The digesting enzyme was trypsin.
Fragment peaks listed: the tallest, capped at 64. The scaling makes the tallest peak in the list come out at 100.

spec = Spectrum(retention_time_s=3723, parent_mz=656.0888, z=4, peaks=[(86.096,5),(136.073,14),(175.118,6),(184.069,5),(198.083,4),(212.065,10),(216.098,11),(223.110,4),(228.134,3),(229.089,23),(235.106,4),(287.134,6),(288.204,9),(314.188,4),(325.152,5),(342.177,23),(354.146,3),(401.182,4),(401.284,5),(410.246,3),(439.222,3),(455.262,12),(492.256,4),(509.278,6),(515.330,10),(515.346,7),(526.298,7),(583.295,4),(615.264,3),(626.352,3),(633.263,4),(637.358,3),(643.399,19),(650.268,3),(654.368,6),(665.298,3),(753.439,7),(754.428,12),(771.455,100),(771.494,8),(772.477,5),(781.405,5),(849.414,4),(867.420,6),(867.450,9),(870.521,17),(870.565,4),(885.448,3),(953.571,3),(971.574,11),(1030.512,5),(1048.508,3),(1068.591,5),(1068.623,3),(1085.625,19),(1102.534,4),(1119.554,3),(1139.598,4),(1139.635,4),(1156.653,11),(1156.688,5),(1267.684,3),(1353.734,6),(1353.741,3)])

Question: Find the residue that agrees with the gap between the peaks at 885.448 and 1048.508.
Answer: A gap of 163.060 fits tyrosine (Y), residue mass 163.063.

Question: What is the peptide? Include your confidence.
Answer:
1. NNILAQSGSYAMSQANTVQQNILR [0.99]

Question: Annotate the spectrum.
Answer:
| m/z | ion |
|---|---|
| 771.455 | y6 |
| 229.089 | b2 |
| 342.177 | b3 |
| 643.399 | y5 |
| 1085.625 | y9 |
| 870.521 | y7 |
| 136.073 | imm. Y |
| 754.428 | y6-NH3 |
| 455.262 | b4 |
| 1156.653 | y10 |
| 216.098 | int. QS |
| 971.574 | y8 |
| 515.330 | y4 |
| 212.065 | b2-NH3 |
| 288.204 | y2 |
| 526.298 | b5 |
| 654.368 | b6 |
| 1353.734 | y12-H2O |
| 867.420 | b9-H2O |
| 509.278 | b5-NH3 |
| 175.118 | y1 |
| 325.152 | b3-NH3 |
| 1030.512 | b10-H2O |
| 86.096 | imm. L/I |
| 1068.591 | y9-NH3 |
| 401.284 | y3 |
| 1139.635 | y10-NH3 |
| 314.188 | a3 |
| 1102.534 | b11-NH3 |
| 401.182 | int. SQAN |
| 953.571 | y8-H2O |
| 228.134 | int. NI |
| 885.448 | b9 |
| 1119.554 | b11 |
| 1048.508 | b10 |
| 626.352 | y5-NH3 |
| 1267.684 | y11-NH3 |